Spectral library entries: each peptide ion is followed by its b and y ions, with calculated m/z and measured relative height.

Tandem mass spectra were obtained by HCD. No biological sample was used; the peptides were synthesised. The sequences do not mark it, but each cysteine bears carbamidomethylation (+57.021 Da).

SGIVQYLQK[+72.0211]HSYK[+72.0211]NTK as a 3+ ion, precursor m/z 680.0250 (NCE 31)
mass=145.061 int=0.117 label=b2+
mass=147.113 int=0.282 label=y1+
mass=248.160 int=0.151 label=y2+
mass=258.145 int=1.000 label=b3+
mass=357.213 int=0.179 label=b4+
mass=362.203 int=0.260 label=y3+
mass=475.241 int=0.013 label=y7++
mass=562.320 int=0.191 label=y4+
mass=575.299 int=0.092 label=y8++
mass=639.328 int=0.076 label=y9++
mass=695.870 int=0.307 label=y10++
mass=777.402 int=0.419 label=y11++
mass=812.415 int=0.224 label=y6+
mass=841.431 int=0.341 label=y12++
mass=890.965 int=0.336 label=y13++
mass=949.474 int=0.233 label=y7+
mass=976.018 int=0.054 label=y15++
mass=1149.590 int=0.102 label=y8+
mass=1277.648 int=0.077 label=y9+
mass=1390.733 int=0.074 label=y10+
mass=1553.796 int=0.068 label=y11+

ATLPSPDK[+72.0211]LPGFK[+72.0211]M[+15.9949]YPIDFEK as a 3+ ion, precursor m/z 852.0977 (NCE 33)
mass=147.113 int=0.230 label=y1+
mass=173.092 int=0.145 label=b2+
mass=276.155 int=0.137 label=y2+
mass=286.176 int=0.038 label=b3+
mass=326.171 int=0.183 label=y5++
mass=374.697 int=0.053 label=y6++
mass=423.224 int=0.220 label=y3+
mass=456.229 int=0.032 label=y7++
mass=538.251 int=0.240 label=y4+
mass=629.805 int=0.050 label=y9++
mass=651.335 int=0.112 label=y5+
mass=703.339 int=0.034 label=y10++
mass=748.388 int=1.000 label=y6+
mass=780.376 int=0.489 label=y12++
mass=882.457 int=0.138 label=b8+
mass=911.451 int=0.465 label=y7+
mass=994.490 int=0.236 label=y15++
mass=995.541 int=0.100 label=b9+
mass=1058.486 int=0.349 label=y8+
mass=1149.615 int=0.043 label=b11+
mass=1258.602 int=0.144 label=y9+
mass=1462.692 int=0.091 label=y11+
mass=1559.745 int=0.376 label=y12+
mass=1672.829 int=0.040 label=y13+

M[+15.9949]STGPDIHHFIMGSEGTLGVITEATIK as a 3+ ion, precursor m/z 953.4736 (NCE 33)
mass=147.113 int=0.407 label=y1+
mass=235.075 int=0.374 label=b2+
mass=260.197 int=0.226 label=y2+
mass=336.122 int=0.093 label=b3+
mass=361.245 int=0.151 label=y3+
mass=432.282 int=0.178 label=y4+
mass=496.716 int=0.071 label=b9++
mass=561.324 int=0.132 label=y5+
mass=570.251 int=0.281 label=b10++
mass=626.793 int=0.128 label=b11++
mass=662.372 int=0.169 label=y6+
mass=764.340 int=0.143 label=b14++
mass=775.456 int=0.422 label=y7+
mass=828.861 int=0.114 label=b15++
mass=855.367 int=0.094 label=b8+
mass=857.372 int=0.132 label=b16++
mass=874.524 int=0.144 label=y8+
mass=931.546 int=1.000 label=y9+
mass=1044.630 int=0.212 label=y10+
mass=1139.494 int=0.129 label=b10+
mass=1145.678 int=0.109 label=y11+
mass=1202.699 int=0.266 label=y12+
mass=1252.578 int=0.203 label=b11+
mass=1383.618 int=0.089 label=b12+
mass=1475.795 int=0.136 label=y15+
mass=1606.836 int=0.125 label=y16+

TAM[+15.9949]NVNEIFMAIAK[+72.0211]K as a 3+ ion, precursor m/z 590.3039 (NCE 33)
mass=147.113 int=0.339 label=y1+
mass=173.092 int=0.129 label=b2+
mass=320.127 int=0.092 label=b3+
mass=347.229 int=0.679 label=y2+
mass=418.266 int=0.863 label=y3+
mass=434.170 int=0.156 label=b4+
mass=531.350 int=0.670 label=y4+
mass=533.239 int=0.366 label=b5+
mass=602.387 int=1.000 label=y5+
mass=733.428 int=0.856 label=y6+
mass=776.324 int=0.951 label=b7+
mass=880.496 int=0.938 label=y7+
mass=889.408 int=0.301 label=b8+

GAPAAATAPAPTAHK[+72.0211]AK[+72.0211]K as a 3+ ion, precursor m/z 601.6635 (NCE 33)
mass=129.066 int=0.069 label=b2+
mass=147.113 int=0.243 label=y1+
mass=226.119 int=0.402 label=b3+
mass=297.156 int=0.395 label=b4+
mass=347.229 int=0.184 label=y2+
mass=368.193 int=0.227 label=b5+
mass=378.224 int=0.041 label=y5++
mass=413.743 int=0.030 label=y6++
mass=418.266 int=0.067 label=y3+
mass=439.230 int=0.051 label=b6+
mass=464.267 int=0.028 label=y7++
mass=512.793 int=0.887 label=y8++
mass=548.311 int=0.089 label=y9++
mass=596.838 int=1.000 label=y10++
mass=618.382 int=0.116 label=y4+
mass=632.356 int=0.326 label=y11++
mass=682.880 int=0.117 label=y12++
mass=718.399 int=0.173 label=y13++
mass=753.917 int=0.166 label=y14++
mass=755.441 int=0.184 label=y5+
mass=789.436 int=0.093 label=y15++
mass=826.478 int=0.139 label=y6+
mass=927.526 int=0.132 label=y7+
mass=1024.579 int=0.667 label=y8+
mass=1095.616 int=0.150 label=y9+
mass=1192.668 int=0.724 label=y10+
mass=1263.706 int=0.046 label=y11+

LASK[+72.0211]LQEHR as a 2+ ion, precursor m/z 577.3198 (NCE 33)
mass=175.119 int=0.522 label=y1+
mass=185.128 int=0.329 label=b2+
mass=272.160 int=0.278 label=b3+
mass=312.178 int=0.476 label=y2+
mass=441.220 int=0.249 label=y3+
mass=441.743 int=0.125 label=y6++
mass=472.277 int=0.044 label=b4+
mass=485.259 int=0.490 label=y7++
mass=520.778 int=0.289 label=y8++
mass=569.279 int=0.497 label=y4+
mass=682.363 int=1.000 label=y5+
mass=882.479 int=0.233 label=y6+
mass=969.511 int=0.986 label=y7+
mass=1040.548 int=0.366 label=y8+

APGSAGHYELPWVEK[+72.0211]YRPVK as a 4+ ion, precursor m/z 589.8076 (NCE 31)
mass=147.113 int=0.516 label=y1+
mass=167.117 int=0.028 label=y4+++
mass=169.097 int=0.662 label=b2+
mass=226.119 int=0.075 label=b3+
mass=246.181 int=0.053 label=y2+
mass=289.638 int=0.023 label=b7++
mass=331.703 int=0.014 label=y5++
mass=343.234 int=0.243 label=y3+
mass=431.761 int=0.046 label=y6++
mass=435.691 int=0.121 label=b9++
mass=458.591 int=0.170 label=y10+++
mass=492.233 int=0.167 label=b10++
mass=496.282 int=0.216 label=y7++
mass=496.285 int=0.216 label=y11+++
mass=499.335 int=0.069 label=y4+
mass=540.759 int=0.088 label=b11++
mass=545.816 int=0.044 label=y8++
mass=578.268 int=0.100 label=b7+
mass=633.799 int=0.057 label=b12++
mass=638.856 int=0.086 label=y9++
mass=658.348 int=0.025 label=y15+++
mass=662.398 int=0.446 label=y5+
mass=687.382 int=1.000 label=y10++
mass=711.037 int=0.029 label=y17+++
mass=730.044 int=0.477 label=y18+++
mass=743.924 int=0.181 label=y11++
mass=762.395 int=0.162 label=y19+++
mass=808.446 int=0.129 label=y12++
mass=862.515 int=0.439 label=y6+
mass=870.374 int=0.034 label=b9+
mass=889.977 int=0.156 label=y13++
mass=958.507 int=0.151 label=y14++
mass=983.458 int=0.040 label=b10+
mass=991.557 int=0.483 label=y7+
mass=1007.495 int=0.037 label=b17++
mass=1022.536 int=0.007 label=y16++
mass=1080.511 int=0.007 label=b11+
mass=1090.625 int=0.260 label=y8+
mass=1276.705 int=0.045 label=y9+
mass=1615.884 int=0.019 label=y12+

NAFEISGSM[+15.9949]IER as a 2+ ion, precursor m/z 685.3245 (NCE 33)
mass=175.119 int=0.235 label=y1+
mass=186.087 int=0.428 label=b2+
mass=304.162 int=0.053 label=y2+
mass=333.156 int=0.664 label=b3+
mass=398.187 int=0.018 label=y7++
mass=417.246 int=0.047 label=y3+
mass=454.729 int=0.023 label=y8++
mass=462.198 int=0.281 label=b4+
mass=564.281 int=0.026 label=y4+
mass=575.282 int=0.038 label=b5+
mass=592.784 int=0.010 label=y10++
mass=628.303 int=0.013 label=y11++
mass=651.313 int=0.059 label=y5+
mass=662.314 int=0.012 label=b6+
mass=708.334 int=0.389 label=y6+
mass=795.367 int=1.000 label=y7+
mass=908.451 int=0.673 label=y8+
mass=1037.493 int=0.558 label=y9+
mass=1184.562 int=0.273 label=y10+

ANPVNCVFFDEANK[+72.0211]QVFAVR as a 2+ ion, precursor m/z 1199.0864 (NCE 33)
mass=175.119 int=0.621 label=y1+
mass=186.087 int=0.379 label=b2+
mass=274.187 int=0.104 label=y2+
mass=283.140 int=0.500 label=b3+
mass=345.224 int=0.188 label=y3+
mass=382.208 int=0.109 label=b4+
mass=492.293 int=0.258 label=y4+
mass=591.361 int=0.283 label=y5+
mass=719.420 int=0.159 label=y6+
mass=919.536 int=0.133 label=y7+
mass=1033.579 int=0.335 label=y8+
mass=1104.616 int=0.337 label=y9+
mass=1233.659 int=1.000 label=y10+
mass=1348.686 int=0.475 label=y11+
mass=1495.754 int=0.719 label=y12+
mass=1642.822 int=0.921 label=y13+
mass=1741.891 int=0.237 label=y14+